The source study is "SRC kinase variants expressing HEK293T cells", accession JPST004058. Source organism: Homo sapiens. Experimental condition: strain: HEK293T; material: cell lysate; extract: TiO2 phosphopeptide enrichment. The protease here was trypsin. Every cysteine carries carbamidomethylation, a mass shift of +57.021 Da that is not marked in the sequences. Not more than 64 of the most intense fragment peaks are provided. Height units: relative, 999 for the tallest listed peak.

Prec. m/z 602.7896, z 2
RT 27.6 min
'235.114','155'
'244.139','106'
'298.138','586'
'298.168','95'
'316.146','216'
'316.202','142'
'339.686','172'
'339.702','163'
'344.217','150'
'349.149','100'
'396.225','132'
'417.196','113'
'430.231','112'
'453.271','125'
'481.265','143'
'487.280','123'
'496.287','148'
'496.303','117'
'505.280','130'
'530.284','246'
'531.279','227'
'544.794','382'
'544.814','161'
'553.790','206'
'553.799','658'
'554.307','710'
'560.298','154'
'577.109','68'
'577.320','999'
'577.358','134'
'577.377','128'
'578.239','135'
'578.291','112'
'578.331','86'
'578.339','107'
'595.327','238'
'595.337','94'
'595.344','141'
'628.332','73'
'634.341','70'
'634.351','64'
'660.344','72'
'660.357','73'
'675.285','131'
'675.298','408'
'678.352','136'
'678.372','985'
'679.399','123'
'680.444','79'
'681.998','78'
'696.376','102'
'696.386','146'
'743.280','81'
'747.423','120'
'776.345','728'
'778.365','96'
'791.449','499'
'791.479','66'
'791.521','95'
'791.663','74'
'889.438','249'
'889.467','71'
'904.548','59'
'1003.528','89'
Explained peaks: 578.239 -> y4, 675.298 -> y5 +P, 776.345 -> y6 +T, 889.438 -> y7 +I, 316.146 -> b3 +DSL, 530.284 -> b5 +IT, 244.139 -> y2-H3PO4, 577.320 -> y5-H3PO4, 678.372 -> y6-H3PO4, 339.686 -> y6-H3PO4^2+, 791.449 -> y7-H3PO4, 396.225 -> y7-H3PO4^2+, 904.548 -> y8-H3PO4, 496.287 -> y9-H3PO4^2+, 298.138 -> b3-H2O, 553.799 -> p-H3PO4^2+
Putative peptide: DSLITPHVS(ph)R (confidence 99%)
Calculated mass: 1203.5649 Da; Precursor mass error: -0.2 ppm; Backbone bonds with an ion: 4 of 9; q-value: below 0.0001; Order taken from the database: D1-L3, H7-R10